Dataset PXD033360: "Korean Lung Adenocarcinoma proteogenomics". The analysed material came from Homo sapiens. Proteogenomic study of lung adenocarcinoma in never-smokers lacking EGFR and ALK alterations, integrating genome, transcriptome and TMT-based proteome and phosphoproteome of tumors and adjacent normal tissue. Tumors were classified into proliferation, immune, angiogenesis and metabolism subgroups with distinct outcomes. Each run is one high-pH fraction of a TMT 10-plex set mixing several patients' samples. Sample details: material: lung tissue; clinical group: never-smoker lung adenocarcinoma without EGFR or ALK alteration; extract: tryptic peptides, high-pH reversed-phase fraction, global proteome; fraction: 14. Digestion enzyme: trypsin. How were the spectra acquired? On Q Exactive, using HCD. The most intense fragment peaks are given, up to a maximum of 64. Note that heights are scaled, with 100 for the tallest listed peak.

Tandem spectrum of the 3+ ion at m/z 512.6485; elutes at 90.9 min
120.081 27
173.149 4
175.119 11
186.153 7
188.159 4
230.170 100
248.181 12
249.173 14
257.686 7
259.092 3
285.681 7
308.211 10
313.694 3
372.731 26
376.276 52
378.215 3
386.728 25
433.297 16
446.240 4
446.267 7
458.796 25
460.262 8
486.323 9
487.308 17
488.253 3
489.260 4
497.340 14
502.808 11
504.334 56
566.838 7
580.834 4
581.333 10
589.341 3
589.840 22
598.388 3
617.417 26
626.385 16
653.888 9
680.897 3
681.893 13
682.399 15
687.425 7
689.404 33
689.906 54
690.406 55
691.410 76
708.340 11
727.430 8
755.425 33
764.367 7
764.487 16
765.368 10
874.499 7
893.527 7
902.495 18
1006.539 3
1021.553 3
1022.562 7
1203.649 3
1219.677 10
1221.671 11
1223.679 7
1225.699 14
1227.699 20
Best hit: (+229.16)-KREEFIQK(+229.16)
Match probability: 98%
Molecular formula: C64[13C]8H120N16[15N]2O18; Calculated mass: 1534.9237 Da; Precursor error: -0.0 ppm; Explained intensity: 47%; Bond coverage: 7 of 7; Source protein: Signal recognition particle receptor subunit alpha (SRPRA, P08240); Location: 213-220; Stretches of unproven order: none
Annotation: imm F 120.081, cleaved tag 230.170, b_2-NH3^2+ 249.173, b_2^2+ 257.686, b_3-NH3^2+ 313.694, y_1 376.276, b_4-NH3^2+ 378.215, b_4^2+ 386.728, b_5^2+ 460.262, y_2-H2O 486.323, y_2-NH3 487.308, b_2-NH3 497.340, y_2 504.334, b_7^2+ 580.834, y_7^2+ 589.840, y_3 617.417, b_3-NH3 626.385, b_4-NH3 755.425, y_4 764.487, y_5 893.527, b_5-NH3 902.495, y_6 1022.562